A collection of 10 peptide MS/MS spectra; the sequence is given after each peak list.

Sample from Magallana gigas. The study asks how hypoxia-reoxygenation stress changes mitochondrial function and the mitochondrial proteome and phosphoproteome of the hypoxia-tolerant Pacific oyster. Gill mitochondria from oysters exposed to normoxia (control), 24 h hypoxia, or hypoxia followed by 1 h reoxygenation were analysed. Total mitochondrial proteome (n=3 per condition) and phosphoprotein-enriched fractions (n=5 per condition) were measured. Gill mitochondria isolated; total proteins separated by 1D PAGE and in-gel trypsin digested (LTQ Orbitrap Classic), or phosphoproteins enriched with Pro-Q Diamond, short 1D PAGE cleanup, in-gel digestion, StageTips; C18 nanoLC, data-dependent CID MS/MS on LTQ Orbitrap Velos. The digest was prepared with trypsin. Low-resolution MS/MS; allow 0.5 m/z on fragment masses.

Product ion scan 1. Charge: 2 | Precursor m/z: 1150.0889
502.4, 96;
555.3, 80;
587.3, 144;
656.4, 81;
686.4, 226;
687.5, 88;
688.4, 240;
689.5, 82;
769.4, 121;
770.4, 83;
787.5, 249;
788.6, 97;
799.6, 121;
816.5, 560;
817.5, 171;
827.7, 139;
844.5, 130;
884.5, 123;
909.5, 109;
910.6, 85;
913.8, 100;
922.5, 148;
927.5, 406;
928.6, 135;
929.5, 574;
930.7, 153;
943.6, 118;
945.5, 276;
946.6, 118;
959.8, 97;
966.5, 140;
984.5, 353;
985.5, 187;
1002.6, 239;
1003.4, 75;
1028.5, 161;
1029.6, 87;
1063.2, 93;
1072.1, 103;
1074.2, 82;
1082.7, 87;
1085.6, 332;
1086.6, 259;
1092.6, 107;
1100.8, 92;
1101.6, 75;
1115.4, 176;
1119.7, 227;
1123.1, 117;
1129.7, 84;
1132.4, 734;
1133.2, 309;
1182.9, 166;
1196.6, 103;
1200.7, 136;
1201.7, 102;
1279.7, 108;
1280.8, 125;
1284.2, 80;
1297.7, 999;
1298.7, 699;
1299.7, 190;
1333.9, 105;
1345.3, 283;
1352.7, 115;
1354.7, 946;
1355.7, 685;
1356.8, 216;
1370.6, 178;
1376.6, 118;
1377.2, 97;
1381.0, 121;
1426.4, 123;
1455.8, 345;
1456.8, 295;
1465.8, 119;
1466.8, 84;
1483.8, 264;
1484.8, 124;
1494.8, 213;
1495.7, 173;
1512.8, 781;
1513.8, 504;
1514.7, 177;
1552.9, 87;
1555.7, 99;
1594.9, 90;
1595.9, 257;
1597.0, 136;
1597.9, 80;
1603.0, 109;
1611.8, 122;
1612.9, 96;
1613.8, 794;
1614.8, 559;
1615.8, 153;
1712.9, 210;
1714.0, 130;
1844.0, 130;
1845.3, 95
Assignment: GVDLAMVTGTGPNGVIQADDVLR via the M+1 peak [strong]
Modified residues: none
Measured neutral mass: 2298.163 Da (M+1 peak)
Annotated peaks: y4 (502.4); y6 (688.4); y7 (816.5); y8 (929.5); y9 (1028.5); y10 (1085.6); y16 (1612.9); b6 (587.3); b7 (686.4); b8 (787.5); b9 (844.5); b10 (945.5); b11 (1002.6); y12-NH3 (1279.7); y15-NH3 (1494.8); y16-H2O (1594.9); b8-H2O (769.4); b10-H2O (927.5); b11-H2O (984.5); b13-NH3 (1196.6); b15-NH3 (1352.7); b16-NH3 (1465.8); b7 isotope (687.5); y6 isotope (689.5); b8 isotope (788.6); y7 isotope (817.5); b10-H2O isotope (928.6); y8 isotope (930.7); b10 isotope (946.6); b11-H2O isotope (985.5); b11 isotope (1003.4); y9 isotope (1029.6); y10 isotope (1086.6); b16-NH3 isotope (1466.8); y15-NH3 isotope (1495.7)

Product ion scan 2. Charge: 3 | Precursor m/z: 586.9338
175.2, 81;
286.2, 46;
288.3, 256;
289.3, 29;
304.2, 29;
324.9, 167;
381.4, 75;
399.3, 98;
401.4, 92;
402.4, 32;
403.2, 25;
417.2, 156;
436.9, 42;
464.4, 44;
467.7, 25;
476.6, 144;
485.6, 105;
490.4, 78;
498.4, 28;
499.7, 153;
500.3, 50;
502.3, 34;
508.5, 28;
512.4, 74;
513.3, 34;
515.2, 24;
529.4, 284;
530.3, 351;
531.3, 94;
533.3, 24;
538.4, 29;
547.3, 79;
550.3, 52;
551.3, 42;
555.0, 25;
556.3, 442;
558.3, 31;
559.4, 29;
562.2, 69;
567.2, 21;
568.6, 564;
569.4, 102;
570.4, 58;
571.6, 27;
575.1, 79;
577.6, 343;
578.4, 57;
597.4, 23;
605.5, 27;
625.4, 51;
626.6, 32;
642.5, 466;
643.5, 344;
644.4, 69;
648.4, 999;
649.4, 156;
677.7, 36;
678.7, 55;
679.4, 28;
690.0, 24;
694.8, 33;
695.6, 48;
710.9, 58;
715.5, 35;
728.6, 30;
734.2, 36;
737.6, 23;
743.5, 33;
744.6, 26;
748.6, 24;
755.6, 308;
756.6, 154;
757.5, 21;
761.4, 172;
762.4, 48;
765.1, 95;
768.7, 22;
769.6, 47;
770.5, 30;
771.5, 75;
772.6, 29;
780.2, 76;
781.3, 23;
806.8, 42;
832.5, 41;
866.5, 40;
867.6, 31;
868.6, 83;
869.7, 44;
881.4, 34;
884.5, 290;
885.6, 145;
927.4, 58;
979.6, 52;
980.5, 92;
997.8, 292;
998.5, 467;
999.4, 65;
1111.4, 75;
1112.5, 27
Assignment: DDGDFTEFALPEQFK [very strong]
Modified residues: none
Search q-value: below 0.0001
Measured neutral mass: 1757.780 Da
Annotated peaks: y5 (648.4); y5++ (324.9); y6 (761.4); y7 (832.5); y7++ (417.2); y8 (979.6); y13++ (765.1); b3 (288.3); b5 (550.3); b7 (780.2); b8 (927.4); b9 (998.5); b9++ (499.7); b10 (1111.4); b10++ (556.3); y6-H2O (743.5); b9-H2O (980.5); y5 isotope (649.4); b7 isotope (781.3); b9 isotope (999.4); b10 isotope (1112.5)

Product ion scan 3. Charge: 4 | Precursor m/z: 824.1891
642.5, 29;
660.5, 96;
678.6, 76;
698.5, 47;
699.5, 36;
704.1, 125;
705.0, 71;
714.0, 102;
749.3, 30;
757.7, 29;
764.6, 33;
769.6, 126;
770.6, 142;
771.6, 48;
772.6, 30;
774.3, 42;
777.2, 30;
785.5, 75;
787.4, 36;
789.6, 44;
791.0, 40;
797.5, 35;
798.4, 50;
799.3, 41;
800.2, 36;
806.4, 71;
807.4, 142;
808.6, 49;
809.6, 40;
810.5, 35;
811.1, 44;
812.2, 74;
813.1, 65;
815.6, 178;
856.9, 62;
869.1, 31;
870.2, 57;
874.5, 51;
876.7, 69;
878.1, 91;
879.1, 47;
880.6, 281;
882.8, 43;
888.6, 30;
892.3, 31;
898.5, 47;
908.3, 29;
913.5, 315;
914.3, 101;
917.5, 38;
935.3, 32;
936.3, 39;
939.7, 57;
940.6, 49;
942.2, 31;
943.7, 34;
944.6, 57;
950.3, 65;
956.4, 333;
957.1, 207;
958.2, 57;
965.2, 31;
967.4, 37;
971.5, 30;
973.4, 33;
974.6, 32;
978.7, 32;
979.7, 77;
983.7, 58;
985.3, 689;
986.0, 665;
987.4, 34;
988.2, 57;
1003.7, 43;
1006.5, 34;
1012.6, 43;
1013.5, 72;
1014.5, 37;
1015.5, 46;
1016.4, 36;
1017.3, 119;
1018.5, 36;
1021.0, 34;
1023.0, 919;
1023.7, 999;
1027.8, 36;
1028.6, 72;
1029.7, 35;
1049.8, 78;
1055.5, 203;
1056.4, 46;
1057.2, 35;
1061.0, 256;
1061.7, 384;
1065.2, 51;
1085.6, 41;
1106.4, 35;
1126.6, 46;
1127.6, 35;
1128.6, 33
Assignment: INLSEVADTLKGDWVILATQLDISGDEIHK [very strong]
Modified residues: none
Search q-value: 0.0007
Measured neutral mass: 3292.727 Da
Annotated peaks: y8 (898.5); y9 (1013.5); y10 (1126.6); y13++ (714.0); y14++ (770.6); y19++ (1055.5); y19+++ (704.1); y25+++ (913.5); y26+++ (956.4); y27+++ (985.3); y28+++ (1023.0); y29+++ (1061.0); b16++ (878.1); y8-H2O or y24+++ (880.6); y9 isotope (1014.5); y10 isotope (1127.6)

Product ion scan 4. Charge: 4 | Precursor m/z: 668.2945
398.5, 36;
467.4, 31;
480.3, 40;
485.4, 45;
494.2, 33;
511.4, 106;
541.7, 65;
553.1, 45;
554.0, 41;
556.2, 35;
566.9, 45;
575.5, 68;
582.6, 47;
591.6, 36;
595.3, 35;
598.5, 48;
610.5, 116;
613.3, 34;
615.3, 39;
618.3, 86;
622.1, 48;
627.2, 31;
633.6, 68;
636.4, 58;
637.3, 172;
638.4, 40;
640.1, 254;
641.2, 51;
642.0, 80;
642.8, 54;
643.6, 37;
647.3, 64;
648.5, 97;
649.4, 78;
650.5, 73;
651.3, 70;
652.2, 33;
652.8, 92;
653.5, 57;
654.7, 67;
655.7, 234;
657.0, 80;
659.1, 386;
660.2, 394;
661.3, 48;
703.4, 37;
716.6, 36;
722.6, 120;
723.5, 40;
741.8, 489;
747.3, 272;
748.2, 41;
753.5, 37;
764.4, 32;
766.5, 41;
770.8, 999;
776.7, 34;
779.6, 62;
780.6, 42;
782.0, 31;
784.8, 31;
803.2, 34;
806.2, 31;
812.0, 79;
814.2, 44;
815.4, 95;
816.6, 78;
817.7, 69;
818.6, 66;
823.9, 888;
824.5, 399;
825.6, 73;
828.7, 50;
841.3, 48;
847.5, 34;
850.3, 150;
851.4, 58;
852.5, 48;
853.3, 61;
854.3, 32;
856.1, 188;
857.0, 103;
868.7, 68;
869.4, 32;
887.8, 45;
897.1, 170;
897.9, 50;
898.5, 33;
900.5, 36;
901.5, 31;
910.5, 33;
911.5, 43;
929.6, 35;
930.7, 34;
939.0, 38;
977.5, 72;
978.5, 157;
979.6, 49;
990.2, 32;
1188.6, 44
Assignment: NSC(+57.02)SGGEWGGEERDQPEFPFEKK [very strong]
Modified residues: carbamidomethylation on C3
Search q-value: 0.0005
Measured neutral mass: 2669.149 Da
Annotated peaks: y5 (648.5); y15++ (897.1); y18+++ (722.6); y19+++ (741.8); y20+++ (770.8); y21+++ (823.9); a8 (850.3); y8++ or y12-H2O+++ (511.4)

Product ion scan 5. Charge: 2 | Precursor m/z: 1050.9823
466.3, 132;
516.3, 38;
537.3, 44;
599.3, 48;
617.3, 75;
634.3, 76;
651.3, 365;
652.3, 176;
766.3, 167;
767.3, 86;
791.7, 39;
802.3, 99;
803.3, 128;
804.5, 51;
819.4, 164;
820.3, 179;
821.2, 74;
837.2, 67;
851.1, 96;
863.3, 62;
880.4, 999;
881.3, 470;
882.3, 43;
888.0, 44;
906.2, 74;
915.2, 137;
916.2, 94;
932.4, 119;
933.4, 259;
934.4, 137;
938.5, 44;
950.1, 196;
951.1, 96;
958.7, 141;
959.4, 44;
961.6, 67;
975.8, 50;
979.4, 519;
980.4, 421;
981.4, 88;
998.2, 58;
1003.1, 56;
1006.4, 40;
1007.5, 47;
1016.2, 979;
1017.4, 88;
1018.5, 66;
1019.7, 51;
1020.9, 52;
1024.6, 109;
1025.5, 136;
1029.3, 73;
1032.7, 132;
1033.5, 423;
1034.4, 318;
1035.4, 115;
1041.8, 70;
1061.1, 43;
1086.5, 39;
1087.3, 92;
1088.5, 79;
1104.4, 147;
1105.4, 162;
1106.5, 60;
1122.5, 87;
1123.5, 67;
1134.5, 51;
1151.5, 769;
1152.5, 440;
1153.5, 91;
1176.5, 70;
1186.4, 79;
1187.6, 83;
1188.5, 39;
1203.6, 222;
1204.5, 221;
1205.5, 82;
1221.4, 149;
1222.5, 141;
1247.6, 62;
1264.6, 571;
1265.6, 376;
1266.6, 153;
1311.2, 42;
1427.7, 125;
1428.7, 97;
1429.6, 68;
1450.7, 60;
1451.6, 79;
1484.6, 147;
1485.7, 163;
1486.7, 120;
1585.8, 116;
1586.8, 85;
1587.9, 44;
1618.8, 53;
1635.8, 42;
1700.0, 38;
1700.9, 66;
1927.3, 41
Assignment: ANSENTGYLTAVNDNAGYAR [very strong]
Modified residues: none
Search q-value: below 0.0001
Measured neutral mass: 2099.950 Da
Annotated peaks: y4 (466.3); y5 (537.3); y6 (651.3); y7 (766.3); y8 (880.4); y9 (979.4); y11 (1151.5); y12 (1264.6); y13 (1427.7); y14 (1484.6); y15 (1585.8); y17++ (915.2); y18++ (958.7); b5 (516.3); b8 (837.2); b11 (1122.5); b12 (1221.4); b14 (1450.7); y6-NH3 (634.3); y8-NH3 (863.3); y11-NH3 (1134.5); y12-NH3 (1247.6); b6-H2O (599.3); b8-H2O (819.4); b8-NH3 (820.3); b9-H2O (932.4); b9-NH3 (933.4); b11-H2O (1104.4); b11-NH3 (1105.4); b12-H2O (1203.6); b16-NH3 (1618.8); b10-H2O or y10-NH3 (1033.5); y6 isotope (652.3); y7 isotope (767.3); b8-NH3 isotope (821.2); y8 isotope (881.3); b9-NH3 isotope (934.4); b11-NH3 isotope (1106.5); b11 isotope (1123.5); y11 isotope (1152.5); b12 isotope (1222.5); y12 isotope (1265.6); y13 isotope (1428.7); y14 isotope (1485.7); y15 isotope (1586.8)

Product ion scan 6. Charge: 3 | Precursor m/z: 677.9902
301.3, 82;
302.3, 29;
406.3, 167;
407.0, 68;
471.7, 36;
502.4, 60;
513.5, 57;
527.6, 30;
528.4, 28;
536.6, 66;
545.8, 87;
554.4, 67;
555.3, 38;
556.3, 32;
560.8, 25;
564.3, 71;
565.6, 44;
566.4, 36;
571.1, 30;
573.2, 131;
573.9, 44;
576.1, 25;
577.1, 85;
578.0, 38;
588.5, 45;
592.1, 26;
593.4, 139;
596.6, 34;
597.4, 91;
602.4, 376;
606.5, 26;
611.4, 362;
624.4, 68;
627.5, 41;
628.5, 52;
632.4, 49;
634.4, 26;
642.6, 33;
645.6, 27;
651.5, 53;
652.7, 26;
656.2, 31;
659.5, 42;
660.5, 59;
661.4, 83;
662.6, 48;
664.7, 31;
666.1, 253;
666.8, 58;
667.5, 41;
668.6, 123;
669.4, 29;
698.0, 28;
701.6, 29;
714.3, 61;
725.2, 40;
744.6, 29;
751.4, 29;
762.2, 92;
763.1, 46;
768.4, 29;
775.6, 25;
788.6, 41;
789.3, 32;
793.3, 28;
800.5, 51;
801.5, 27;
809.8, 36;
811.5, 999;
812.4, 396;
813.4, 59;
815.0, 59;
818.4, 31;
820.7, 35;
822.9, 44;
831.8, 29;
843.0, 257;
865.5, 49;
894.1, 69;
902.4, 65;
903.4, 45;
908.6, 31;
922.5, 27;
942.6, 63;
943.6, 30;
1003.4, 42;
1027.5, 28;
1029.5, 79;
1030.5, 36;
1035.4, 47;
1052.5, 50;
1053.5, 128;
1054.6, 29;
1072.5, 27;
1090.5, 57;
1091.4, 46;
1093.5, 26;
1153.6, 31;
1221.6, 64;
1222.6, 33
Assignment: LKDDDSDITSMPSAYFVK [very strong]
Modified residues: none
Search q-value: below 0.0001
Measured neutral mass: 2030.949 Da
Annotated peaks: y5 (627.5); y7 (811.5); y7++ (406.3); y8 (942.6); y9 (1029.5); b7 (789.3); b8 (902.4); b9 (1003.4); b10 (1090.5); b10++ (545.8); b11 (1221.6); b11++ (611.4); b11-H2O++ (602.4); y7 isotope (812.4); b8 isotope (903.4); y9 isotope (1030.5); b10 isotope (1091.4); b11 isotope (1222.6)

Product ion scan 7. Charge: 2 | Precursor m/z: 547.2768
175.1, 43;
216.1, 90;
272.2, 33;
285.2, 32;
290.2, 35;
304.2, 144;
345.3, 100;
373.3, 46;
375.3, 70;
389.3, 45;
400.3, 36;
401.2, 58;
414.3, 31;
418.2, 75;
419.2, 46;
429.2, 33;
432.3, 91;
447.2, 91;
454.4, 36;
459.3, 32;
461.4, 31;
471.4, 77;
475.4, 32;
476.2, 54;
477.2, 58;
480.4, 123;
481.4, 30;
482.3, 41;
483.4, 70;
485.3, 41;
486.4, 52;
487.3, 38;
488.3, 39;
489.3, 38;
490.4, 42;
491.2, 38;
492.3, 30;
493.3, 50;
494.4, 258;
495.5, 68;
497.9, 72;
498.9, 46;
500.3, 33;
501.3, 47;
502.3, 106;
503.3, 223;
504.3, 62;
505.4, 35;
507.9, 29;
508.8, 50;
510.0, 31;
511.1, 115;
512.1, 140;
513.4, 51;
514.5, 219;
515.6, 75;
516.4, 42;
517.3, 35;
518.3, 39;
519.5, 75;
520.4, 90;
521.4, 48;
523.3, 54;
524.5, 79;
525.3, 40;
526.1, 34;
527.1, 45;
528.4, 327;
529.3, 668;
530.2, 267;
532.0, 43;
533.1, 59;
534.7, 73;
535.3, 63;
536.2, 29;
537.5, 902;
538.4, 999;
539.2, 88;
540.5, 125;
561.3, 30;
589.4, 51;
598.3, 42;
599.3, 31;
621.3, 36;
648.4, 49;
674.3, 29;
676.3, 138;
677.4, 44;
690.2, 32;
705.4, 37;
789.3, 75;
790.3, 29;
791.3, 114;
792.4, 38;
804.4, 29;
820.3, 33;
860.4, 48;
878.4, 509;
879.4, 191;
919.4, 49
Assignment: SKSDSSIVDR [very strong]
Modified residues: none
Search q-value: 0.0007
Measured neutral mass: 1092.539 Da
Annotated peaks: y1 (175.1); y4 (502.3); y5 (589.4); y6 (676.3); y7 (791.3); y8 (878.4); b2 (216.1); b4 (418.2); b7 (705.4); b8 (804.4); b9 (919.4); y8-H2O (860.4); b4-NH3 (401.2); precursor-H2O++ (538.4); y6 isotope (677.4); y7 isotope (792.4); y8 isotope (879.4)

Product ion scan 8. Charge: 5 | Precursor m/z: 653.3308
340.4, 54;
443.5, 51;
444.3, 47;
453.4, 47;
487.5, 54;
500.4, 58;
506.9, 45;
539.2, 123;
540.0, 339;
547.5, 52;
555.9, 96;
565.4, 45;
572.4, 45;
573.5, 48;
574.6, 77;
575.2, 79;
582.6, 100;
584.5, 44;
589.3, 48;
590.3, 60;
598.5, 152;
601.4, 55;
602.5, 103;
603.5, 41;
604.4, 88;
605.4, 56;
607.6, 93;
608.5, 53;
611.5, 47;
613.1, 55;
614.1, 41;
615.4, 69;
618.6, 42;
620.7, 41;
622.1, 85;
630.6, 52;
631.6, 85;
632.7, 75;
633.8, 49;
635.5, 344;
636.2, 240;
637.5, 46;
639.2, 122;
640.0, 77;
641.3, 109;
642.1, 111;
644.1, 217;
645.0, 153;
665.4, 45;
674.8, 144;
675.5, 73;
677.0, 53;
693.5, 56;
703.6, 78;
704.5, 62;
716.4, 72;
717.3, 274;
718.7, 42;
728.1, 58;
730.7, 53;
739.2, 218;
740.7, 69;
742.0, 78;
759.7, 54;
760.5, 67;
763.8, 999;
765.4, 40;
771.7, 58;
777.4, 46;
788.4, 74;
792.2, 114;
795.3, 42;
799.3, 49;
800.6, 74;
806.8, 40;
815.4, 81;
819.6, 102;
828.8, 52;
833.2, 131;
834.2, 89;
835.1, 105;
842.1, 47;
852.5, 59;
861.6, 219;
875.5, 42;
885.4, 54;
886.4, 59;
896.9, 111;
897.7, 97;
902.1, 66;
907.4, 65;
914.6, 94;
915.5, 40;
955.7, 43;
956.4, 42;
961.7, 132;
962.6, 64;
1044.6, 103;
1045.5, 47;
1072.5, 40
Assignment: VLSVC(+57.02)SSNKPAVVEAGGMQALAMHLGHQSQR [very strong]
Modified residues: carbamidomethylation on C5
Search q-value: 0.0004
Measured neutral mass: 3261.618 Da
Annotated peaks: y15++ (833.2); y15+++ (555.9); y16++ (861.6); y17++ (896.9); y17+++ (598.5); y18++ (961.7); y22+++ (763.8); b10 (1072.5); b12++ (622.1); y18-H2O+++ (635.5); a10 (1044.6); y12++ or y19+++ (674.8)

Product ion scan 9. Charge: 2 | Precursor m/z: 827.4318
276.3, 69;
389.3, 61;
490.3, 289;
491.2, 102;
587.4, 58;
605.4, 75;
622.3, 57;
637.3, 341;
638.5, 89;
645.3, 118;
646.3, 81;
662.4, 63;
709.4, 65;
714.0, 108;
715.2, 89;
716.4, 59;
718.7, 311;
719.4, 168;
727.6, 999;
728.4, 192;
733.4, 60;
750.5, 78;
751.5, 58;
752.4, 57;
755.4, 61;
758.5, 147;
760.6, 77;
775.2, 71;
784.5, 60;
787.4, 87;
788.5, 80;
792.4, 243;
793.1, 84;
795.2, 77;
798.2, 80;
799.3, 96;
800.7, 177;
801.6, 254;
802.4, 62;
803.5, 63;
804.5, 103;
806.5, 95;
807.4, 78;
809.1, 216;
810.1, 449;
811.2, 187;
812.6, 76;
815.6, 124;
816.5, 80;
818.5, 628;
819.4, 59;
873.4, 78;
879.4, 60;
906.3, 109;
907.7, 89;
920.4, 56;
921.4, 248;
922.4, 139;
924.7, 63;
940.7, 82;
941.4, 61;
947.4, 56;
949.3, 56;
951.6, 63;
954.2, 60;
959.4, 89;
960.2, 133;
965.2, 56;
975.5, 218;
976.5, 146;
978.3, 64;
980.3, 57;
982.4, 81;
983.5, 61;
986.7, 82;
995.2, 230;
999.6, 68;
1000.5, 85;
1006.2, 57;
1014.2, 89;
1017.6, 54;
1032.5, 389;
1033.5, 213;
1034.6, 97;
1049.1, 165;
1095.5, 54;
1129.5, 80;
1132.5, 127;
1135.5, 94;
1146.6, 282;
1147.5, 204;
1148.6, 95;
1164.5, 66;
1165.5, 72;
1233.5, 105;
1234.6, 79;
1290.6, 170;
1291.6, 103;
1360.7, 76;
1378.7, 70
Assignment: SLYGSNGPQLFTIEK [strong]
Modified residues: none
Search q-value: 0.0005
Measured neutral mass: 1652.849 Da
Annotated peaks: y3 (389.3); y4 (490.3); y5 (637.3); y6 (750.5); y8 (975.5); y9 (1032.5); y10 (1146.6); y11 (1233.5); y12 (1290.6); y13++ (727.6); b6 (622.3); b10 (1017.6); b11 (1164.5); b13 (1378.7); y6-NH3 (733.4); b10-H2O (999.6); b10-NH3 (1000.5); b13-H2O (1360.7); precursor-H2O++ (818.5); y4 isotope (491.2); y5 isotope (638.5); y8 isotope (976.5); y9 isotope (1033.5); y11 isotope (1234.6); y12 isotope (1291.6)

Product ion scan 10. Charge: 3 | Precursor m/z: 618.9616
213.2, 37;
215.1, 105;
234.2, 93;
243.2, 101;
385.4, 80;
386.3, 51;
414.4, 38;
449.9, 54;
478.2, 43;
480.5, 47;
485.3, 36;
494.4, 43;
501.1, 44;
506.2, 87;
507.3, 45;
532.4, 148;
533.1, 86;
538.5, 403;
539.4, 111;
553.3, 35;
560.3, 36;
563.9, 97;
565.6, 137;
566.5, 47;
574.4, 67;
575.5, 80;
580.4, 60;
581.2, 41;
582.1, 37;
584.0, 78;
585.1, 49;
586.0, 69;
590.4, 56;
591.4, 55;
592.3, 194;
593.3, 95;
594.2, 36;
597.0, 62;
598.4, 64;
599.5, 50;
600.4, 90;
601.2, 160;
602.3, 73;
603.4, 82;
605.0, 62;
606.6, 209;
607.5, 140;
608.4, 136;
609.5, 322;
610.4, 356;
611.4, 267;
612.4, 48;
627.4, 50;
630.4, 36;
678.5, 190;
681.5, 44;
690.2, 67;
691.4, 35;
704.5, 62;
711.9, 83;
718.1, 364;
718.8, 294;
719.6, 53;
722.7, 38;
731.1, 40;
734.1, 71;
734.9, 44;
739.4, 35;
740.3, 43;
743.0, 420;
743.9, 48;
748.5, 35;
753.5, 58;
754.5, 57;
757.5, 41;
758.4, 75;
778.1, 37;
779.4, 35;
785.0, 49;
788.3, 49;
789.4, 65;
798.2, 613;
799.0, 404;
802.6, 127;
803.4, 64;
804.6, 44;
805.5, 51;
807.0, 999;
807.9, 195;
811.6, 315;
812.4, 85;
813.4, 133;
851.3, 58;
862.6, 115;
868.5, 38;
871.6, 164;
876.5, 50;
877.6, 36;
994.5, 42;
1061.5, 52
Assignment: LEQENDDLAHELVDSK [very strong]
Modified residues: none
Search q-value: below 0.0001
Measured neutral mass: 1853.863 Da
Annotated peaks: y2 (234.2); y10++ (563.9); y12++ (678.5); y13++ (743.0); y14++ (807.0); y14+++ (538.5); y15++ (871.6); b2 (243.2); b14++ (811.6); y15-H2O++ (862.6); b14-H2O++ (802.6); a2 (215.1)